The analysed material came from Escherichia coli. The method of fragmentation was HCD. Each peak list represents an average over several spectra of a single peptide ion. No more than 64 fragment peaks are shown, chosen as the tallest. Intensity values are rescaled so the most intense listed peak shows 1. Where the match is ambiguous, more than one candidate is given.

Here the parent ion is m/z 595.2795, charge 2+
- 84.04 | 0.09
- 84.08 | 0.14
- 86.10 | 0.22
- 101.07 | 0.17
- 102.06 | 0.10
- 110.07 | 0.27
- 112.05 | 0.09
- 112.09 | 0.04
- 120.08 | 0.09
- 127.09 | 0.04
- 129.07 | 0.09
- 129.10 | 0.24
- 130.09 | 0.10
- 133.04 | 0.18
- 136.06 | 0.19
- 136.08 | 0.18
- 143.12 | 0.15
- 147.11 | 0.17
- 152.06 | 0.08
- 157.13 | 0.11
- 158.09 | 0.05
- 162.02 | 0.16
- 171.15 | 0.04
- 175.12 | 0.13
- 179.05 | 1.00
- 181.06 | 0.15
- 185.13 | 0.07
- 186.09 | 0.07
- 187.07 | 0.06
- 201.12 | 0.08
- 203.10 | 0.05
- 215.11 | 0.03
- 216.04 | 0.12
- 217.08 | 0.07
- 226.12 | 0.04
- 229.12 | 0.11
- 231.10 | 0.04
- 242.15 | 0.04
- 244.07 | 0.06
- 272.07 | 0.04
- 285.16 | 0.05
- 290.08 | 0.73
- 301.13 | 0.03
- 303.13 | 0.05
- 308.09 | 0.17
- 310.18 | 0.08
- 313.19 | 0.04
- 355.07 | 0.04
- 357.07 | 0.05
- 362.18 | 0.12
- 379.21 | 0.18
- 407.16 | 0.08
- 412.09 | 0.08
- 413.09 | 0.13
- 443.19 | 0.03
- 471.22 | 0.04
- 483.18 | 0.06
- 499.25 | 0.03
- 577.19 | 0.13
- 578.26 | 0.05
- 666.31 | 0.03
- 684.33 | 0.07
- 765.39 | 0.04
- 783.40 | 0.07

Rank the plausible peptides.
ALQGEQGVVEC[Carbamidomethyl], probability 0.99

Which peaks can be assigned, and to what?
immonium E-H2O 84.04, immonium L/I 86.10, immonium Q 101.07, immonium E 102.06, immonium C(cam) 133.04, a2+ 157.13, y1+ 179.05, b2+ 185.13, int QGV 285.16, y2-H2O+ 290.08, y2+ 308.09, b3+ 313.19, y3+ 407.16, int QGEQ 443.19, b5+ 499.25, b7-H2O+ 666.31, b7+ 684.33, b8-H2O+ 765.39, b8+ 783.40

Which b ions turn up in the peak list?
b2, b3, b5, b7 and b8.

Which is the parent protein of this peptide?
Malate dehydrogenase (mdh, P61889), residues 241 to 251.